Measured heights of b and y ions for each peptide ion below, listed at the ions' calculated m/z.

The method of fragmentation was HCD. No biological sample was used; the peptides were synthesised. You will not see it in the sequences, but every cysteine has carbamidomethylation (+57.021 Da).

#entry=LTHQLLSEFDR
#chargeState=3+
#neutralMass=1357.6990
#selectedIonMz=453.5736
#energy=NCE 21
m/z	Int.	ion
145.577	1	y2 2+
175.119	6	y1
215.139	1	b2
219.111	3	y3 2+
240.632	1	b4 2+
283.632	1	y4 2+
290.146	6	y2
297.174	9	b5 2+
327.148	15	y5 2+
352.198	1	b3
353.716	10	b6 2+
383.690	2	y6 2+
397.232	5	b7 2+
437.214	39	y3
440.232	1	y7 2+
461.753	2	b8 2+
480.257	10	b4
566.257	25	y4
572.791	3	y9 2+
593.341	50	b5
623.315	7	y10 2+
653.289	100	y5
706.425	12	b6
766.373	5	y6
793.457	3	b7
879.457	1	y7
922.499	1	b8
1007.516	1	y8
$$$$

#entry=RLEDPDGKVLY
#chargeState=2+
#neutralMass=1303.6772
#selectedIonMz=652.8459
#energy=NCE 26
m/z	Int.	ion
182.081	3	y1
270.192	1	b2
295.165	15	y2
394.234	3	y3
399.235	4	b3
456.233	9	b8 2+
505.767	89	b9 2+
514.262	53	b4
522.329	1	y4
562.309	100	b10 2+
579.350	8	y5
726.342	21	b6
783.363	14	b7
791.430	18	y7
906.457	1	y8
911.458	26	b8
1010.527	13	b9
1123.611	1	b10
$$$$

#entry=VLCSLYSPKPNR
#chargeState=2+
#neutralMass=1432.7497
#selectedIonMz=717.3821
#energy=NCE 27
m/z	Int.	ion
175.119	10	y1
213.160	25	b2
373.190	26	b3
386.215	48	y3
460.222	19	b4
487.775	6	y8 2+
531.291	8	y9 2+
573.305	12	b10 2+
573.307	12	b5
611.306	90	y10 2+
667.848	49	y11 2+
698.394	84	y6
736.370	10	b6
823.402	6	b7
861.458	100	y7
974.542	22	y8
1048.550	5	b9
1061.574	49	y9
1221.604	53	y10
$$$$

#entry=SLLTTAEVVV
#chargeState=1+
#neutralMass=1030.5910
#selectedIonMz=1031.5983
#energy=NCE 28
m/z	Int.	ion
314.207	22	b3
415.255	28	b4
587.340	47	b6
716.383	100	b7
815.451	73	b8
914.519	27	b9
$$$$